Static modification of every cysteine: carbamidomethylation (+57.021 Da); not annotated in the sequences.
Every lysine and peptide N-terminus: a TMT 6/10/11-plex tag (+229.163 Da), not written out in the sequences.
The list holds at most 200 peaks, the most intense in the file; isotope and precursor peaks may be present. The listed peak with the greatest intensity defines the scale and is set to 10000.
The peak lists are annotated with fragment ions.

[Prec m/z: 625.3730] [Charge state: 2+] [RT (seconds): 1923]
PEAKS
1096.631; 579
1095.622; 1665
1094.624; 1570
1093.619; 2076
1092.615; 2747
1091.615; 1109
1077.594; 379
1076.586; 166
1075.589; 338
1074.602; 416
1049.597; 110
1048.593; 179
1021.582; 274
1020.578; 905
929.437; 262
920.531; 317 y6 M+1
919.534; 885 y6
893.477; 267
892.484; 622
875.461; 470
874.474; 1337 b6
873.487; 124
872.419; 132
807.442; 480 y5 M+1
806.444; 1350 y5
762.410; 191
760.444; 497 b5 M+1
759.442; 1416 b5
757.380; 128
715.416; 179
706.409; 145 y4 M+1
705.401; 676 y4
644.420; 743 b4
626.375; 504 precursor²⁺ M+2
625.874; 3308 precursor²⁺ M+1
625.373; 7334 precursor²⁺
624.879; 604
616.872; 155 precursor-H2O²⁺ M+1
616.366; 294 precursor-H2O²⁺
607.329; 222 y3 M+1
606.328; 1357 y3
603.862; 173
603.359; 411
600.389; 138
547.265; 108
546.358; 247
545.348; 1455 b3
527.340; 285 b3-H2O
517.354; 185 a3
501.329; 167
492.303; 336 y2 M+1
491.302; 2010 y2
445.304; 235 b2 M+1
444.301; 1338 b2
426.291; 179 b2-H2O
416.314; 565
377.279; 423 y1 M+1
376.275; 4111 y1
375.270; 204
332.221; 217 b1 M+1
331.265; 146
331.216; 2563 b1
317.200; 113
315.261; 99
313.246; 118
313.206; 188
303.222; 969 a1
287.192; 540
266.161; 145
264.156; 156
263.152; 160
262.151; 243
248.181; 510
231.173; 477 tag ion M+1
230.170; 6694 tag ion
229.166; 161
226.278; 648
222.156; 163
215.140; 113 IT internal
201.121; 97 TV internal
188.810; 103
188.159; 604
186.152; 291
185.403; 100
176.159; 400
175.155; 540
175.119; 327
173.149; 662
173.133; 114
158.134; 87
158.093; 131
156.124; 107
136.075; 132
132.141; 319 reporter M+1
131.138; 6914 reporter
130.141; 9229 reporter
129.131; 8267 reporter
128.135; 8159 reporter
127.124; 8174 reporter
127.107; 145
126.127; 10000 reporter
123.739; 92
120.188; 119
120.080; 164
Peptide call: TITVDDK
Confidence: confident, 99%
Next best: none in contention
Modified residues: only the fixed ones; Elemental formula: C49[13C]8H98N10[15N]2O18; Error: -1.3 ppm; Share of listed intensity explained: 79%; Precursor neutral mass: 1248.731 Da; Stretches of unproven order: none

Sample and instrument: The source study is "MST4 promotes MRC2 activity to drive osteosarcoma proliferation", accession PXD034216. Sample origin: Homo sapiens. Sample details: strain: SaOS-2; material: osteosarcoma cells; tmt mix: MST4 overexpression and empty vector control, three replicates each. Digestion protease: trypsin. The fragmentation method was HCD, and the measurements were made on Orbitrap Fusion.